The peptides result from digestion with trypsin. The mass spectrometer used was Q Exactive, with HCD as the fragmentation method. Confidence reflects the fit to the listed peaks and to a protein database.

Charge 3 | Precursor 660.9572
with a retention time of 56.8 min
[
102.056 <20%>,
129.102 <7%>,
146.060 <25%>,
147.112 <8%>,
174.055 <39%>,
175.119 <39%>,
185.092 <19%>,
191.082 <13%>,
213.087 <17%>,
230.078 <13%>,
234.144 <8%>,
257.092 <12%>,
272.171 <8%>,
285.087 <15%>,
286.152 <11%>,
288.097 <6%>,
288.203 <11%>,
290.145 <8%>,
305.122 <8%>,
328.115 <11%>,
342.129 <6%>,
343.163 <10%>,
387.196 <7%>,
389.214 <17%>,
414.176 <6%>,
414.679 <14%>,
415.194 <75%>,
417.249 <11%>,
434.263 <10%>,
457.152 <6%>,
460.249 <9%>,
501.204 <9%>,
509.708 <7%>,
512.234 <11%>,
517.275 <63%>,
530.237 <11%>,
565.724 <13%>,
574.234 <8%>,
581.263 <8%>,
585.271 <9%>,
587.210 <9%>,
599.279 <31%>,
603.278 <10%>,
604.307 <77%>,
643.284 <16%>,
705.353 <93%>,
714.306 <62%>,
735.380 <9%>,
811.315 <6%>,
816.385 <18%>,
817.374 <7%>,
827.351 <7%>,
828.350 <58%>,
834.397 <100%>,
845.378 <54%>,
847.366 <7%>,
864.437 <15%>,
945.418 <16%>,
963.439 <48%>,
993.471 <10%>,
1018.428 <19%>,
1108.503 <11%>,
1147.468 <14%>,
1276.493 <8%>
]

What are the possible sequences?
{"REEPSDNW[+3.9949]EETSGAVDR": "probable, 90%"}

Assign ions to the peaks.
- imm. E, 102.06
- y1, 175.12
- int. PS, 185.09
- int. DN, 230.08
- b2, 286.15
- y2, 290.15
- int. NW[+3.9949], 305.12
- int. GAVD, 343.16
- a3, 387.20
- y3, 389.21
- b7²⁺, 414.68
- b3, 415.19
- y4, 460.25
- b8-NH3²⁺, 501.20
- y5, 517.28
- b9-NH3²⁺, 565.72
- b9²⁺, 574.23
- b5-H2O, 581.26
- b5, 599.28
- y6, 604.31
- y7, 705.35
- b6, 714.31
- b7-NH3, 811.32
- y8-H2O, 816.39
- y8-NH3, 817.37
- b7, 828.35
- y8, 834.40
- y9-H2O, 945.42
- y9, 963.44
- b8, 1018.43
- b9, 1147.47

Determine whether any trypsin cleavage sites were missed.
1, on the C-terminal side of R1.

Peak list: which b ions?
b2, b3, b5, b6, b7, b8 and b9.

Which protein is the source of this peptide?
Protein CDV3 homolog (CDV3, Q5ZLH9, Gallus gallus), residues 113 to 129.